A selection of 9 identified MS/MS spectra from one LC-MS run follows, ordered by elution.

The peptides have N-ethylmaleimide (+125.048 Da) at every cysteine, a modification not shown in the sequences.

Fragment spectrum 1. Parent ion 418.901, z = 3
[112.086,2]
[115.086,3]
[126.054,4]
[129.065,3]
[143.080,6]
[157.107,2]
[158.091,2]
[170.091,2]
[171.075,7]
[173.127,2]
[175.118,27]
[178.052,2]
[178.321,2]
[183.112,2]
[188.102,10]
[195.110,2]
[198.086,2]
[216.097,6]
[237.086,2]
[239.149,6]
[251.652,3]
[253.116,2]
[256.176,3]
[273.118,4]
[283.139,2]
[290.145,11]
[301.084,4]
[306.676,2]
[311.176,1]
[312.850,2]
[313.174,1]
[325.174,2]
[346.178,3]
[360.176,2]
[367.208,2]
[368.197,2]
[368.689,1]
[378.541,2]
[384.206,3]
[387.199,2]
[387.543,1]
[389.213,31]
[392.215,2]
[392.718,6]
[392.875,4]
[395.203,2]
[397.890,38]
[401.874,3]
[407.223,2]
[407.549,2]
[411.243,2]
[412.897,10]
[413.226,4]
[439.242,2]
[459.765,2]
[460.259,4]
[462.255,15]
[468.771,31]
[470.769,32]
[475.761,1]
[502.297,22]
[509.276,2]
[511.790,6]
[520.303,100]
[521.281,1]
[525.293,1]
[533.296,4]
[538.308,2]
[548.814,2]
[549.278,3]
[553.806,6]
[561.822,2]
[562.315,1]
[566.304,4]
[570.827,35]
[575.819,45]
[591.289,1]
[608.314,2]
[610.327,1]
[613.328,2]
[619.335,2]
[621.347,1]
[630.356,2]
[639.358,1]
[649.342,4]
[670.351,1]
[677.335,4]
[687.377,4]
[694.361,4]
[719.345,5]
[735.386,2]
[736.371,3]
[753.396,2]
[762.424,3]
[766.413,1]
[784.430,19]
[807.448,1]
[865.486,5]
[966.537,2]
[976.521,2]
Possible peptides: {"NTVRPGQLVDR": "almost certain"}
Monoisotopic mass: 1253.6840 Da
Bond coverage: 10 of 10
Fragment assignments: y9^2+ at 520.303, y10^2+ at 570.827, y8^2+ at 470.769, y3 at 389.213, y1 at 175.118, y4 at 502.297, y7 at 784.430, y8-17^2+ at 462.255, y2 at 290.145, a2 at 188.102, parent-18^3+ at 412.897, y9-17^2+ at 511.790, b2 at 216.097, y7^2+ at 392.718, parent-17^3+ at 413.226, y2-17 at 273.118, y6 at 687.377, y7-17^2+ at 384.206, b7-17 at 736.371, y4^2+ at 251.652, internal-VR at 256.176, b7 at 753.396, internal-PGQ at 283.139, y5-17 at 613.328, y10-18^2+ at 561.822, b2-18 at 198.086, internal-RPGQ at 439.242, y1-17 at 158.091, y5 at 630.356, y5-18^2+ at 306.676, b7-18 at 735.386, b7-18^2+ at 368.197, y3^2+ at 195.110, b6-17 at 608.314, R-17 immonium at 112.086, y1-18 at 157.107, b6^2+ at 313.174, y6-17 at 670.351, y7-18 at 766.413, y10-17^2+ at 562.315, b7-17^2+ at 368.689

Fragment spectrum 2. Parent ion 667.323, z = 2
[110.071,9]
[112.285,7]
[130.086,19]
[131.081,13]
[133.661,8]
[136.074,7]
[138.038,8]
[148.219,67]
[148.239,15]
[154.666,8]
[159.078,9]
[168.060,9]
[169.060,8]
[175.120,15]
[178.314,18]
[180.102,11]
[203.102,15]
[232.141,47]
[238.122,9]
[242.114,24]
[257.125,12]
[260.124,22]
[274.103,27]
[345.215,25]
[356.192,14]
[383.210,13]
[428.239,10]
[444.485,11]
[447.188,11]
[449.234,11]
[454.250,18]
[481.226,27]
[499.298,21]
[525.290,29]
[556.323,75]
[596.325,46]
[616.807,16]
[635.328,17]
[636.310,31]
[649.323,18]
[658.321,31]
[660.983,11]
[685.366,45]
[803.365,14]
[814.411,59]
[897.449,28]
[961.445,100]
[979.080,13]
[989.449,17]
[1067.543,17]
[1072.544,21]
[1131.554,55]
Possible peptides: {"TTGIM(ox)EEGPGIGR": "almost certain"}
Monoisotopic mass: 1332.6344 Da
Bond coverage: 10 of 12
Fragment assignments: y9 at 961.445, y6 at 556.323, y8 at 814.411, y11 at 1131.554, y2 at 232.141, y7 at 685.366, parent-18^2+ at 658.321, y9-64 at 897.449, y9^2+ at 481.226, b3-18 at 242.114, b3 at 260.124, y5 at 499.298, parent-64^2+ at 635.328, y12^2+ at 616.807, b2 at 203.102, y1 at 175.120, internal-TG-28 at 131.081, internal-TG at 159.078

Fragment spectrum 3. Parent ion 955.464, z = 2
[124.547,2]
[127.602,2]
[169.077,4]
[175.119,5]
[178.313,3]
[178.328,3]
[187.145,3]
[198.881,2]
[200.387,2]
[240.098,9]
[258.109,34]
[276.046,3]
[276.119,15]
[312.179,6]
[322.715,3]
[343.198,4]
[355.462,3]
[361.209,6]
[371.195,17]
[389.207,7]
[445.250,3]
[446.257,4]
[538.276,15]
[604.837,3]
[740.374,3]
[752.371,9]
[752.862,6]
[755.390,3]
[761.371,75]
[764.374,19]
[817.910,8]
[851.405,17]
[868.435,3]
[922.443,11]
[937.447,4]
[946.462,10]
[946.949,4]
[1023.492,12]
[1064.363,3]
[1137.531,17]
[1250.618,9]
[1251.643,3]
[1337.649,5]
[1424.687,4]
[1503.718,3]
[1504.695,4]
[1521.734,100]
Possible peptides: {"SSTIPSSLNTASPEPEHR": "almost certain"}
Monoisotopic mass: 1908.9177 Da
Bond coverage: 14 of 17
Fragment assignments: y14 at 1521.734, y14^2+ at 761.371, b3-18 at 258.109, y6 at 764.374, y10 at 1137.531, b4-18 at 371.195, y7 at 851.405, b3 at 276.119, y4 at 538.276, y9 at 1023.492, y8 at 922.443, parent-18^2+ at 946.462, y11 at 1250.618, y14-18^2+ at 752.371, y15^2+ at 817.910, b4 at 389.207, a4 at 361.209, y14-17^2+ at 752.862, y2 at 312.179, y1 at 175.119, y12 at 1337.649, y14-17 at 1504.695, y13 at 1424.687, parent-17^2+ at 946.949, y14-18 at 1503.718, b8-18 at 755.390, y16^2+ at 868.435

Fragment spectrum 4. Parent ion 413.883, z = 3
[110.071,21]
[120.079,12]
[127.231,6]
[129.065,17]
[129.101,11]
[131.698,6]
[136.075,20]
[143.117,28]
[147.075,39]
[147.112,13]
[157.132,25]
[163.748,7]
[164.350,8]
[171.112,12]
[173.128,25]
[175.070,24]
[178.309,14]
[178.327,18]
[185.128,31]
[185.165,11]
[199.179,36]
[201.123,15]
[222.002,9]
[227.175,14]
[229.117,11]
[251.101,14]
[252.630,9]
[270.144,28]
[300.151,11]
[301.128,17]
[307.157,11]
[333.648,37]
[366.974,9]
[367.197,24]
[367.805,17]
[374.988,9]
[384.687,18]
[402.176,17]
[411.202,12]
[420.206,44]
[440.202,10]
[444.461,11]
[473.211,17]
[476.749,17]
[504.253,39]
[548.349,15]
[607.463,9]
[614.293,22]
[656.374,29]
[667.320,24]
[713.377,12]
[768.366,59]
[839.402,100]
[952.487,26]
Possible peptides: {"SSLLATYHYGK": "almost certain"}
Monoisotopic mass: 1238.6295 Da
Bond coverage: 8 of 10
Fragment assignments: y7 at 839.402, y6 at 768.366, y7^2+ at 420.206, y4 at 504.253, a2 at 147.075, internal-LL-28 at 199.179, internal-LA at 185.128, b3-18 at 270.144, y8 at 952.487, internal-LA-28 at 157.132, internal-SL-28 at 173.128, b2 at 175.070, y5 at 667.320, y3 at 367.197, H immonium at 110.071, Y immonium at 136.075, y6^2+ at 384.687, internal-ATYH at 473.211, y8^2+ at 476.749, internal-YH at 301.128, internal-TYH at 402.176, internal-SL at 201.123, internal-LL at 227.175, y1 at 147.112, y7-18^2+ at 411.202, y1-18 at 129.101, y4^2+ at 252.630

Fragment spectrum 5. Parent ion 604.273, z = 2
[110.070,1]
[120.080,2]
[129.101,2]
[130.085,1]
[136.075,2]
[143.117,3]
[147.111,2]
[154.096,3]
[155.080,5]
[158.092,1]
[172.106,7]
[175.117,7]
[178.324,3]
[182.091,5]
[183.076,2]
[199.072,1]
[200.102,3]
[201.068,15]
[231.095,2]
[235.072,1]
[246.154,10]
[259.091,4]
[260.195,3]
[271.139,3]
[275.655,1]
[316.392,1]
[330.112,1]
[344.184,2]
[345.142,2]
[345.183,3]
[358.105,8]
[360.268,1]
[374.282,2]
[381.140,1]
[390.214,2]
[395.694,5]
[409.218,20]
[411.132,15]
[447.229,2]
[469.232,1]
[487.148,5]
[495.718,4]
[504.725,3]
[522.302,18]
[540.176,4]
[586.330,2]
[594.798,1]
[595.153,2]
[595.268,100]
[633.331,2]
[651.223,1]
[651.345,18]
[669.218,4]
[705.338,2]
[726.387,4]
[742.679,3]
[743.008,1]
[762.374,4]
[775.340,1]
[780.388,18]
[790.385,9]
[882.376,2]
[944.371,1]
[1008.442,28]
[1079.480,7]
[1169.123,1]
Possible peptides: {"QACEELYAR": "almost certain"}
Monoisotopic mass: 1206.5339 Da
Bond coverage: 8 of 8
Fragment assignments: parent-18^2+ at 595.268, y7 at 1008.442, y3 at 409.218, y5 at 651.345, y6 at 780.388, y4 at 522.302, b3-17 at 411.132, y2 at 246.154, internal-CE at 358.105, y8 at 1079.480, y1 at 175.117, a2 at 172.106, internal-CEE at 487.148, b2-18 at 182.091, y6-18 at 762.374, b4-17 at 540.176, b5-17 at 669.218, y7-18^2+ at 495.718, internal-EE at 259.091, b2 at 200.102, y7^2+ at 504.725, Y immonium at 136.075, internal-EE-28 at 231.095, y5-18 at 633.331, b2-17 at 183.076, b7-18 at 944.371, y1-17 at 158.092, internal-CE-28 at 330.112

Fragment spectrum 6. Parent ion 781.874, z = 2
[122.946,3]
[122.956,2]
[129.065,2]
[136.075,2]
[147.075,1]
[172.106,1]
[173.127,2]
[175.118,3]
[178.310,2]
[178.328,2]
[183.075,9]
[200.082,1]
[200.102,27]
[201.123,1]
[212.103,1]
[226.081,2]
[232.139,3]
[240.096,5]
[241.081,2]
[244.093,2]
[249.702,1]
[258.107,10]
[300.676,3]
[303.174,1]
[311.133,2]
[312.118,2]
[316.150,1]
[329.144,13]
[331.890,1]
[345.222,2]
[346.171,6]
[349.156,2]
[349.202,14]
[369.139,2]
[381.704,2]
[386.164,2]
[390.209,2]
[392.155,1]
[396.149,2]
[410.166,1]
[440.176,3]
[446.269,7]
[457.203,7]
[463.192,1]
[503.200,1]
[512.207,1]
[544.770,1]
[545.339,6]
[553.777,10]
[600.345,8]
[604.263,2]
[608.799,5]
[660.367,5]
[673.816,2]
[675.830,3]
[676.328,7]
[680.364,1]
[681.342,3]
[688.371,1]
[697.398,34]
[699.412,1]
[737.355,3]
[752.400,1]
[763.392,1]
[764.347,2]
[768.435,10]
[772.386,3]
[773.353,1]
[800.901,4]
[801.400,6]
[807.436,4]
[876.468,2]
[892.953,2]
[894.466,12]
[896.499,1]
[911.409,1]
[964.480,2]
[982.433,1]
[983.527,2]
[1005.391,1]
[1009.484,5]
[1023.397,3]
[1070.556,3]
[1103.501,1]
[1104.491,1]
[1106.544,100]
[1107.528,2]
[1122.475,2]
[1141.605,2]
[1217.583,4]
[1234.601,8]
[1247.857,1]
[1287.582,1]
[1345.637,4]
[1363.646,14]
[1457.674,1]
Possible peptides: {"AQEQPDSFDVTLGR": "almost certain"}
Monoisotopic mass: 1561.7372 Da
Bond coverage: 12 of 13
Fragment assignments: y10 at 1106.544, b2 at 200.102, y12 at 1363.646, b3 at 329.144, y8 at 894.466, y10^2+ at 553.777, internal-QE at 258.107, b2-17 at 183.075, y11 at 1234.601, b4 at 457.203, y4 at 446.269, y5 at 545.339, y11-18^2+ at 608.799, internal-QE-18 at 240.096, y9 at 1009.484, y6 at 660.367, y11-17 at 1217.583, y7 at 807.436, y12-18 at 1345.637, y2 at 232.139, y1 at 175.118, y13-18^2+ at 737.355, b4-17 at 440.176, internal-VT-28 at 173.127, b3-17 at 312.118, b3-18 at 311.133, y12-17^2+ at 673.816, y3 at 345.222, internal-QEQ at 386.164, y10-18^2+ at 544.770, internal-VT at 201.123, internal-DVT at 316.150, parent-17^2+ at 773.353, a2 at 172.106

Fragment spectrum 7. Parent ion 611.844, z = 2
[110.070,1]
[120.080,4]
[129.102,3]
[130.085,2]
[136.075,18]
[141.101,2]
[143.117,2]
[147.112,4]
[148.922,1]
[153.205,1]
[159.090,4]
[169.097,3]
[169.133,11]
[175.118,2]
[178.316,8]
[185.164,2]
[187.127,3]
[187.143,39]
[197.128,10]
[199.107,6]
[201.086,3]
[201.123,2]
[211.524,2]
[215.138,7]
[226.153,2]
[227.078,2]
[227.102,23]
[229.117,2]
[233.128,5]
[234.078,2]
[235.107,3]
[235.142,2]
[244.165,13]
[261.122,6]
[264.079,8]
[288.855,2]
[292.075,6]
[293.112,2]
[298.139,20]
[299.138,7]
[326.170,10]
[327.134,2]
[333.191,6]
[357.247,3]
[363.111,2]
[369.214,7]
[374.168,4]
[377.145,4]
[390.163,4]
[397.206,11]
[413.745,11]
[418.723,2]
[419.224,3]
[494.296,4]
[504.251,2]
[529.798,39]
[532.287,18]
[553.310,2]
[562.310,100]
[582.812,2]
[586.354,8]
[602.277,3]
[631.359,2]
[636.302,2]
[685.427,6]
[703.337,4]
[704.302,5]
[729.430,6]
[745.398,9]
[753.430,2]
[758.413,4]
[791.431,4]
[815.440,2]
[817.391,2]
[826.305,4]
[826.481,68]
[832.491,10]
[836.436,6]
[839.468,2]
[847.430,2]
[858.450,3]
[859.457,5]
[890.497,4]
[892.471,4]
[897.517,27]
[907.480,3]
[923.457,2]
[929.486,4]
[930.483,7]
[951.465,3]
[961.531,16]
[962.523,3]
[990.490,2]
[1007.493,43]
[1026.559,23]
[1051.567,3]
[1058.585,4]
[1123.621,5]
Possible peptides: {"VPEAPPSLVWK": "almost certain"}
Monoisotopic mass: 1221.6758 Da
Bond coverage: 8 of 10
Fragment assignments: y10^2+ at 562.310, y7 at 826.481, y8 at 897.517, y9 at 1026.559, internal-PEA at 298.139, y7^2+ at 413.745, b4 at 397.206, a2 at 169.133, b2 at 197.128, b3 at 326.170, a4 at 369.214, y2 at 333.191, y6 at 729.430, y10 at 1123.621, b8 at 791.431, y1 at 147.112, W immonium at 159.090, b9 at 890.497, internal-PPSLV at 494.296, y1-18 at 129.102, y1-17 at 130.085, y10-18^2+ at 553.310
Further peaks fit a co-eluting peptide: YPEFVTQLPK, charge 2, m/z 611.33; its peaks: y2 at 244.165, b2 at 261.122, y3 at 357.247, b3 at 390.163, y5 at 586.354, b5 at 636.302, y6 at 685.427, y7 at 832.491, y8 at 961.531, y9 at 1058.585

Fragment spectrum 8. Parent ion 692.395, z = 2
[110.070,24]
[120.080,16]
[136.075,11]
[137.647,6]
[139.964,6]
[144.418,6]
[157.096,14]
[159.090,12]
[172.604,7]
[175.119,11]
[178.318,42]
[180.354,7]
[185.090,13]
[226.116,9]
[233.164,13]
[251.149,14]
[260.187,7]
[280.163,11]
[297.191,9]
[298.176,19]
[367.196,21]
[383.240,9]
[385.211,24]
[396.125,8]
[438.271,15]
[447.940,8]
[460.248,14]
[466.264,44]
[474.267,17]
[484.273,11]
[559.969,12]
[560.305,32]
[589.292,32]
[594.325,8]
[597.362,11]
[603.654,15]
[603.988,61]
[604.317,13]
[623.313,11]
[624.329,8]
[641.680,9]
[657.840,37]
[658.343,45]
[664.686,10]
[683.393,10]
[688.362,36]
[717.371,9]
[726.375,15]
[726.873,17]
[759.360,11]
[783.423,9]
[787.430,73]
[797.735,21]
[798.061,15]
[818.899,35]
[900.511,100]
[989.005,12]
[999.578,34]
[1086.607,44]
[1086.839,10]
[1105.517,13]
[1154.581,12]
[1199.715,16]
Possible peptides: {"SPLSVIVVDGLER": "almost certain"}
Monoisotopic mass: 1382.7769 Da
Bond coverage: 9 of 12
Fragment assignments: y8 at 900.511, y7 at 787.430, b5-18 at 466.264, y10 at 1086.607, y6 at 688.362, y9 at 999.578, y5 at 589.292, b4 at 385.211, b4-18 at 367.196, b3 at 298.176, y4 at 474.267, y11 at 1199.715, a2 at 157.096, b2 at 185.090, b3-18 at 280.163, b5 at 484.273, y1 at 175.119, b6 at 597.362, parent-18^2+ at 683.393

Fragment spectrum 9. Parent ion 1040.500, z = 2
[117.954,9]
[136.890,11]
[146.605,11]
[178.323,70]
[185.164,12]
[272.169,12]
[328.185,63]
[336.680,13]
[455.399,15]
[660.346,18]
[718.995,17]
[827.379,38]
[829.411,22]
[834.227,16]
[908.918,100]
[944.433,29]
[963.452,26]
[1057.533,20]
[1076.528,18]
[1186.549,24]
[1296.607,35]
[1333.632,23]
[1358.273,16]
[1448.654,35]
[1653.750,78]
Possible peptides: {"LVDVPEMGYLSTDQPYPR": "highly likely"}
Monoisotopic mass: 2078.9983 Da
Bond coverage: 7 of 17
Fragment assignments: y14 at 1653.750, b3 at 328.185, y14^2+ at 827.379, y11 at 1296.607, y8 at 963.452, y9 at 1076.528, y5 at 660.346, y2 at 272.169, a2 at 185.164

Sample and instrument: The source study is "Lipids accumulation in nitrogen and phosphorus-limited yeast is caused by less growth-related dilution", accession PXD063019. Species listed for the study: Yarrowia lipolytica and Rhodotorula toruloides. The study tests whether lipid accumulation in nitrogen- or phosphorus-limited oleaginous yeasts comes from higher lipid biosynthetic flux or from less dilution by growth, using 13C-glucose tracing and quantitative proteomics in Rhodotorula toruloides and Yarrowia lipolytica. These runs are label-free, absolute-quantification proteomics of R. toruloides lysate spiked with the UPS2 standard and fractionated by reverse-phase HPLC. Experimental condition: strain: IFO0880; material: cells; method: label-free data-dependent acquisition, Orbitrap Fusion Lumos. Enzyme: trypsin. Fragmentation | HCD.